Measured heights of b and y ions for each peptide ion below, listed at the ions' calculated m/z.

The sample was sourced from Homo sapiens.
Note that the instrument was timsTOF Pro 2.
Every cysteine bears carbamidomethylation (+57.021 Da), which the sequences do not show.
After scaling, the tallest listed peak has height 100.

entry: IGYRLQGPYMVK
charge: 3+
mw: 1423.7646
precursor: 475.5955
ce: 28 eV
productMz: [656.348, 627.837, 490.277, 788.441, 935.502, 637.338, 246.181, 694.359, 377.222]
abundance: [100, 75, 63, 42, 42, 41, 40, 33, 21]
ann: ["y_11^2+", "y_10^2+", "b_4", "b_7", "y_8", "y_5", "y_2", "y_6", "y_3"]

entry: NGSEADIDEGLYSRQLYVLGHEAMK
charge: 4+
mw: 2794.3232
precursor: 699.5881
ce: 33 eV
productMz: [847.938, 785.397, 722.890, 997.512, 393.202, 308.150, 884.466, 442.737, 1169.081, 478.233, 574.210, 932.991, 802.321, 818.366, 259.104, 524.268, 388.146, 766.406, 1055.025, 1204.599, 672.313, 459.183, 904.480, 1047.529, 1062.516, 615.292, 1111.567, 988.385, 1635.724]
abundance: [100, 95, 92, 92, 87, 82, 70, 64, 64, 64, 61, 61, 59, 56, 55, 55, 54, 50, 47, 45, 38, 34, 34, 34, 27, 25, 6, 5, 5]
ann: ["y_14^2+", "y_7", "y_12^2+", "y_17^2+", "y_7^2+", "y_5^2+", "y_8", "y_8^2+", "y_20^2+", "y_4", "b_6", "y_16^2+", "b_8", "b_15^2+", "b_3", "y_9^2+", "b_4", "y_13^2+", "y_18^2+", "y_21^2+", "y_6", "b_5", "y_15^2+", "y_9", "b_19^2+", "y_5", "y_19^2+", "b_10", "b_15"]

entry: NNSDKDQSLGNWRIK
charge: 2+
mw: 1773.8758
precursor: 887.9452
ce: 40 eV
productMz: [773.442, 674.274, 416.298, 1459.765, 1216.643, 1101.616, 973.558]
abundance: [100, 64, 61, 56, 50, 50, 36]
ann: ["y_6", "b_6", "y_3", "y_12", "y_10", "y_9", "y_8"]

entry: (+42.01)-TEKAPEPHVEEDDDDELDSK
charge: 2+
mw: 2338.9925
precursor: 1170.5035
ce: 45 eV
productMz: [472.240, 591.298, 1642.672, 821.352, 273.108]
abundance: [100, 97, 95, 51, 10]
ann: ["b_4", "y_5", "y_14", "y_7", "b_2"]

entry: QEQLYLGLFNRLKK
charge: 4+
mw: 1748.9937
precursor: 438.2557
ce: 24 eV
productMz: [488.309, 403.256, 658.436, 499.251, 662.314, 386.167, 544.851, 544.393, 975.610, 805.504]
abundance: [100, 71, 71, 63, 61, 58, 57, 50, 37, 23]
ann: ["y_8^2+", "y_6^2+", "y_5", "b_4", "b_5", "b_3", "y_9^2+", "y_4", "y_8", "y_6"]